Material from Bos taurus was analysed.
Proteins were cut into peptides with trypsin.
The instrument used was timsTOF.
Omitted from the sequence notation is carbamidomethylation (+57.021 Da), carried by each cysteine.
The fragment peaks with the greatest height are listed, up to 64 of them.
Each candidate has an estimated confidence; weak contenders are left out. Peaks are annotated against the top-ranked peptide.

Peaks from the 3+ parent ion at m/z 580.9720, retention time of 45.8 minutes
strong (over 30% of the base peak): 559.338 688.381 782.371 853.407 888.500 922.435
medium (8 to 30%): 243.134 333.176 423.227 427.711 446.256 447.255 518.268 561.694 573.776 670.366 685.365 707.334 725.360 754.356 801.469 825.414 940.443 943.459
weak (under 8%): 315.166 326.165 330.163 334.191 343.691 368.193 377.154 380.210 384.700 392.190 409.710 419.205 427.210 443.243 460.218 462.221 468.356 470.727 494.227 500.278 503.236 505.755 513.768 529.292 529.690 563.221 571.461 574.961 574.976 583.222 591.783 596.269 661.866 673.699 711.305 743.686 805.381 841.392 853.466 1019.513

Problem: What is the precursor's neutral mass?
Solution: Neutral mass = 3 × (m/z − 1.00728) = 1739.894 Da.

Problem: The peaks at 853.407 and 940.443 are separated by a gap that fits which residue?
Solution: The observed gap, 87.036, agrees with the residue mass of serine (S), 87.032.

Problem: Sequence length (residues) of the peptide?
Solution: 18 amino acid residues.

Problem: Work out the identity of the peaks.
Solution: 333.18 = y3 +EGK; 446.26 = y4 +L; 559.34 = y5 +L; 688.38 = y6 +E; 801.47 = y7 +L; 888.50 = y8 +S; 423.23 = b4; 725.36 = b8; 782.37 = b9 +G; 853.41 = b10 +A; 427.21 = b10^2; 940.44 = b11 +S; 470.73 = b11^2; 591.78 = b13^2 +LE; 315.17 = y3-H2O; 670.37 = y6-H2O; 500.28 = y10-NH3^2; 707.33 = b8-H2O; 922.44 = b11-H2O; 518.27 = b12-H2O^2; 825.41 = a10; 574.98 = parent-H2O^3; 243.13 = int LE; 330.16 = int SLE

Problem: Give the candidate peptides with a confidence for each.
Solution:
* VSHVSTGGGASLELLEGK [99%]

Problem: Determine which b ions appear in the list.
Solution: b4, b8, b9, b10, b11 and b13.

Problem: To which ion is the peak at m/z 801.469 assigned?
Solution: Ion y7 is the peak at m/z 801.469: the last 7 residues (LELLEGK), charge 1+.

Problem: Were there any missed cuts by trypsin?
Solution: None present.